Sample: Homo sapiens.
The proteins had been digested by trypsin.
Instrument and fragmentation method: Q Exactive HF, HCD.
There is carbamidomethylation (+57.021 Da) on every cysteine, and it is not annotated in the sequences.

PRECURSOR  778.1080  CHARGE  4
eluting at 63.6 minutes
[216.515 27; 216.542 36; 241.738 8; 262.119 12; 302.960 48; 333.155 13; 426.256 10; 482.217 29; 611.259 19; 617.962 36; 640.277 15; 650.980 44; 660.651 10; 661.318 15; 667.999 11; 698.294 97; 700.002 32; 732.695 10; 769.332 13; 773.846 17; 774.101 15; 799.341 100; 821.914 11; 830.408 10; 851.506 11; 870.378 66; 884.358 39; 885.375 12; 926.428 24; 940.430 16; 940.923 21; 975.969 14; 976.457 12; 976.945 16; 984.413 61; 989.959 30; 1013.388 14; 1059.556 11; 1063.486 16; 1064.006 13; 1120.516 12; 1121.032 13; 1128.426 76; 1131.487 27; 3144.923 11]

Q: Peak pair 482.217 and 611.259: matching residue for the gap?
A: The observed gap, 129.042, agrees with the residue mass of glutamate (E), 129.043.

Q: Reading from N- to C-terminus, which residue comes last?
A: R, that is, arginine.

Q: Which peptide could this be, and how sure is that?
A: [Gln->pyro-Glu]-QRGWEEDEDPERKGAIVFNATSEFCR (very high)

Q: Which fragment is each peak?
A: 482.217 (y3), 611.259 (y4), 698.294 (y5), 799.341 (y6), 870.378 (y7), 984.413 (y8), 1131.487 (y9), 640.277 (b5), 769.332 (b6), 884.358 (b7), 1013.388 (b8), 1128.426 (b9), 940.430 (b16^2+), 989.959 (b17^2+), 1063.486 (b18^2+), 1120.516 (b19^2+), 773.846 (p-NH3^4+), 262.119 (FN internal), 333.155 (FNA internal), 774.101 (p-NH3^4+ isotope)

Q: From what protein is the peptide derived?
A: U4/U6.U5 tri-snRNP-associated protein 1 (SART1, O43290), residues 536 to 561.